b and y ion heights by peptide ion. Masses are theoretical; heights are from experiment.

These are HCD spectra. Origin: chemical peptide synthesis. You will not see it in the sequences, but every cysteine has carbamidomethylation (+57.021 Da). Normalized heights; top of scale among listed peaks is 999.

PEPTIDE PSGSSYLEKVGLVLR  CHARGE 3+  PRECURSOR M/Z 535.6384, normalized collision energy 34
<pre>
(175.119, 169) (y1),
(185.092, 134) (b2),
(242.114, 27) (b3),
(288.203, 60) (y2),
(328.726, 5) (y6++),
(329.146, 69) (b4),
(387.271, 97) (y3),
(392.774, 86) (y7++),
(416.178, 41) (b5),
(457.295, 25) (y8++),
(475.235, 10) (b9++),
(500.355, 97) (y4),
(513.837, 53) (y9++),
(524.769, 25) (b10++),
(553.280, 12) (b11++),
(557.377, 999) (y5),
(579.241, 110) (b6),
(595.369, 84) (y10++),
(609.822, 3) (b12++),
(638.885, 93) (y11++),
(656.445, 741) (y6),
(682.401, 74) (y12++),
(692.325, 51) (b7),
(710.912, 291) (y13++),
(754.428, 740) (y14++),
(784.540, 364) (y7),
(821.368, 65) (b8),
(913.583, 371) (y8),
(949.463, 20) (b9),
(1026.667, 188) (y9),
(1189.730, 48) (y10),
(1276.762, 19) (y11)
</pre>

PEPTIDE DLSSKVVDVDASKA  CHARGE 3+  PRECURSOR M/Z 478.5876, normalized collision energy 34
<pre>
(218.150, 659) (y2),
(229.118, 684) (b2),
(246.127, 23) (y5++),
(295.661, 41) (y6++),
(305.182, 545) (y3),
(316.150, 80) (b3),
(376.219, 619) (y4),
(403.182, 34) (b4),
(472.258, 63) (b9++),
(491.246, 999) (y5),
(516.290, 197) (y10++),
(531.277, 99) (b5),
(559.806, 107) (y11++),
(590.314, 362) (y6),
(603.322, 590) (y12++),
(630.346, 357) (b6),
(705.341, 460) (y7),
(729.414, 140) (b7),
(804.410, 635) (y8),
(844.441, 346) (b8),
(903.478, 457) (y9),
(943.509, 26) (b9),
(1031.573, 54) (y10)
</pre>

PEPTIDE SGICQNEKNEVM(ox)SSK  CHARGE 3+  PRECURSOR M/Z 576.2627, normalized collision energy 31
<pre>
(147.113, 379) (y1),
(234.145, 413) (y2),
(258.145, 87) (b3),
(321.177, 714) (y3),
(468.212, 716) (y4),
(469.734, 260) (y8++),
(534.255, 130) (y9++),
(546.234, 132) (b5),
(567.281, 687) (y5),
(591.277, 314) (y10++),
(655.306, 792) (y11++),
(696.323, 431) (y6),
(735.322, 944) (y12++),
(789.320, 242) (b7),
(810.366, 999) (y7),
(938.461, 329) (y8),
(1067.504, 184) (y9),
(1181.547, 222) (y10)
</pre>

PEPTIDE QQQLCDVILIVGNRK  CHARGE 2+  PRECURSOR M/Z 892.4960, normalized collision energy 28
<pre>
(257.124, 363) (b2),
(385.183, 212) (b3),
(474.278, 999) (y4),
(573.347, 683) (y5),
(686.431, 668) (y6),
(764.437, 293) (y13++),
(799.515, 839) (y7),
(819.443, 406) (b14++),
(912.599, 476) (y8),
(985.477, 293) (b8),
(1011.667, 422) (y9),
(1126.694, 416) (y10),
(1286.725, 708) (y11),
(1399.809, 540) (y12),
(1527.868, 480) (y13)
</pre>